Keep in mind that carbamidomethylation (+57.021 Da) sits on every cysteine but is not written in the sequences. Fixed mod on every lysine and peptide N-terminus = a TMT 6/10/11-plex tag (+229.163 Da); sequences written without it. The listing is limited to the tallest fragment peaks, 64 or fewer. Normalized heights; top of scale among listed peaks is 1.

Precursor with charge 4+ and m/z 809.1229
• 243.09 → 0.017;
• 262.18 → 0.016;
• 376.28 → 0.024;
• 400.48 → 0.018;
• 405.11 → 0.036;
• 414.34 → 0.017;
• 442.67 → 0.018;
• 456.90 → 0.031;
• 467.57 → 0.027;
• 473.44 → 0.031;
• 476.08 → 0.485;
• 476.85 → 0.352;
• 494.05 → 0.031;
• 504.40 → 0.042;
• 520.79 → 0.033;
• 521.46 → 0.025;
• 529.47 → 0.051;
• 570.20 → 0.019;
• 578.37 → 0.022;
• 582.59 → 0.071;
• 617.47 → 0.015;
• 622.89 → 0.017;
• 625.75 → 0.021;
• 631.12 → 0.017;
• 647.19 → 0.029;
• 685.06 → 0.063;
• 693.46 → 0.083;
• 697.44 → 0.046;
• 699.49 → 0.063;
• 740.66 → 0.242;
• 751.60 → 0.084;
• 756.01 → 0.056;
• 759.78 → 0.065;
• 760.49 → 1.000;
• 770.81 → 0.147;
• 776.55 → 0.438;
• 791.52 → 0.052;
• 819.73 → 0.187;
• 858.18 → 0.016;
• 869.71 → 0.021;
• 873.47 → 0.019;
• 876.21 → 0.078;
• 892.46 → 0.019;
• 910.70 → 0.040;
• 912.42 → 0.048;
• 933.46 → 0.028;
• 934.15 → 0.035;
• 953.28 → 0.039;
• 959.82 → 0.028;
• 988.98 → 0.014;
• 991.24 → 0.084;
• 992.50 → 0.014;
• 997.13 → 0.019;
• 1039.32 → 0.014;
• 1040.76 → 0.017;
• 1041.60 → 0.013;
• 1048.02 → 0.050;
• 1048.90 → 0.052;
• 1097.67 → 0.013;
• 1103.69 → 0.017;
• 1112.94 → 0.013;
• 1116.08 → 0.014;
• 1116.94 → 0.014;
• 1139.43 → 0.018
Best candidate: ALDS[Phospho]NSLENDDLSAPGREPGHFNPESR
P(correct): 65%
Alternatives: ALDSNS[Phospho]LENDDLSAPGREPGHFNPESR, probability 25%
These differ only in where the modification sits.
Protein match: Leucine-rich repeat flightless-interacting protein 1 (LRRFIP1, Q32MZ4) | Protein positions: 763-789 | Organism: Homo sapiens | Observed mass: 3232.462 Da
Interpreted peaks (top candidate): 520.79 [y9^2+] | 740.66 [y13^2+] | 819.73 [y15^2+] | 876.21 [y16^2+] | 933.46 [y17^2+] | 991.24 [y18^2+] | 1048.02 [y19^2+] | 529.47 [b3] | 912.42 [b7-H3PO4] | 1048.90 [b18-H3PO4^2+]

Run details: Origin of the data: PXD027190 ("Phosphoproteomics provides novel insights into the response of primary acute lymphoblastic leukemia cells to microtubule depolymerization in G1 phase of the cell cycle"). Organism of origin: Homo sapiens. Sample conditions: strain: ALL-5 primary acute lymphoblastic leukemia cells; material: cells (G1 phase, elutriated); health: acute lymphoblastic leukemia; medium: Iscove's Modified Dulbecco's Medium with supplements; extract: phosphopeptide enriched (TiO2 and Fe-NTA). Digest: trypsin. Instrument used: Orbitrap Fusion Lumos. The fragment scans are low resolution (about ±0.5 m/z).